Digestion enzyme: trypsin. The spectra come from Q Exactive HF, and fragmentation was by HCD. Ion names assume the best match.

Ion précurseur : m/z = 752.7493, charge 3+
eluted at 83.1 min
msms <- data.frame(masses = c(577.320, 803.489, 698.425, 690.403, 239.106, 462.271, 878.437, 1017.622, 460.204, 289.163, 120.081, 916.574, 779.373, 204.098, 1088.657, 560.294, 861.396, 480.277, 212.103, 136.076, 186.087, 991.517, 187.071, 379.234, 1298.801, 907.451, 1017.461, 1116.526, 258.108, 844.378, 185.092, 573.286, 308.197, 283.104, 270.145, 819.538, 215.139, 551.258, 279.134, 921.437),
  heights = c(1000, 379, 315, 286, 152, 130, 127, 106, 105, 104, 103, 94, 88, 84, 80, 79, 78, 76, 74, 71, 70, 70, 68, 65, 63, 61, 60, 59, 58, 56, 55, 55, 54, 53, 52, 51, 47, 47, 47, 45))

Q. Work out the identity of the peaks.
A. 577.320 [y5], 289.163 [y5++], 690.403 [y6], 803.489 [y7], 916.574 [y8], 1017.622 [y9], 1088.657 [y10], 1298.801 [y12], 698.425 [y13++], 460.204 [b4], 573.286 [b5], 861.396 [b8], 560.294 [y5-NH3], 185.092 [b2-H2O], 212.103 [int NP], 215.139 [int TI], 258.108 [int QE], 308.197 [int PPL], 379.234 [int PPLA]

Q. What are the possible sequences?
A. TTQELSSNPPLATILIPPHAR (0.99)

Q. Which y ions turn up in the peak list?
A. y5, y6, y7, y8, y9, y10, y12 and y13.